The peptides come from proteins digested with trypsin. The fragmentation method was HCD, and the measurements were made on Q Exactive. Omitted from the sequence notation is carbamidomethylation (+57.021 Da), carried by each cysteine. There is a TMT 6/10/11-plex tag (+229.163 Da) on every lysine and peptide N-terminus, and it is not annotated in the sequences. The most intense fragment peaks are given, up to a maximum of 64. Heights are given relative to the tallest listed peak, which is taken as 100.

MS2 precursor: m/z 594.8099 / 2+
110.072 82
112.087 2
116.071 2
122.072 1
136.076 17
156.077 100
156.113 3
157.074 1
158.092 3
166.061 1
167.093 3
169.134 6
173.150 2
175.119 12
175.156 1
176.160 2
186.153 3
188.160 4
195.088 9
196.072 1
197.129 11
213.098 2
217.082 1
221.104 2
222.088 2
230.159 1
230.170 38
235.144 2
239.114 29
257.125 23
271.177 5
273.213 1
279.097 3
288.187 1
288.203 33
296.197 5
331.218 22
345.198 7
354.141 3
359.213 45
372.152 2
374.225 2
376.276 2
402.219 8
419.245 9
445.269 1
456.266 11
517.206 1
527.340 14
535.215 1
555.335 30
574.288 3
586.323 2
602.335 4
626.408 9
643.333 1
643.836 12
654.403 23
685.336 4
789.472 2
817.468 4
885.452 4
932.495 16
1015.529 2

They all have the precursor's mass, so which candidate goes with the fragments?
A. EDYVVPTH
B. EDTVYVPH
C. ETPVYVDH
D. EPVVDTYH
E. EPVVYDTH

(E)
b and y ions matched: 4 for A, 2 for B, 2 for C, 6 for D and 10 for E.

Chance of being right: 99%
Fragment assignments: y1 at 156.077, y2 at 257.125, y3 at 372.152, y4 at 535.215, b1 at 359.213, b2 at 456.266, b3 at 555.335, b4 at 654.403, b5 at 817.468, b6 at 932.495, y2-H2O at 239.114, y3-H2O at 354.141, y4-H2O at 517.206, b7-H2O at 1015.529, a1 at 331.218, a3 at 527.340, a4 at 626.408, a5 at 789.472, PV-CO internal at 169.134, PV internal at 197.129, DT internal at 217.082, YD internal at 279.097, PVV internal at 296.197, PVVYD internal at 574.288, immonium H at 110.072, immonium Y at 136.076, tag ion at 230.170